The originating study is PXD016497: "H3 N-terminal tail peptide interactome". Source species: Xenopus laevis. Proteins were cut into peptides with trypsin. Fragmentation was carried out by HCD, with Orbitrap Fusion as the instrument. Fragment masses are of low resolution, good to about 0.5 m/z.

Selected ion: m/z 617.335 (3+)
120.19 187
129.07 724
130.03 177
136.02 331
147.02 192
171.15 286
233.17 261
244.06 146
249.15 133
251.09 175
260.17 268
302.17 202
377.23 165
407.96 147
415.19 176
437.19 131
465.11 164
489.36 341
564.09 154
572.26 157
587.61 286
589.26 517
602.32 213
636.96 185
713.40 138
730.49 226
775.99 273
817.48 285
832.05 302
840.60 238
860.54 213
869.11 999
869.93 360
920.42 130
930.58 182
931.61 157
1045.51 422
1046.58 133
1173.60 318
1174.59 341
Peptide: IGEDYVKDLSQLTQLK
ID confidence: 0.99
Modifications: none
Monoisotopic mass: 1848.9833 Da
Share of listed intensity explained: 61%
Precursor neutral mass: 1848.983 Da
Ions assigned:
ion	m/z
y1-H2O	129.07
immonium Y	136.02
y1	147.02
b2	171.15
y2	260.17
b4	415.19
y4	489.36
y10²⁺	587.61
y5	602.32
y11²⁺	636.96
y6-NH3	713.40
y6	730.49
y13²⁺	775.99
y7	817.48
y14²⁺	840.60
y15²⁺	869.11
b8	920.42
y8	930.58
y9	1045.51
y9 isotope	1046.58
y10	1173.60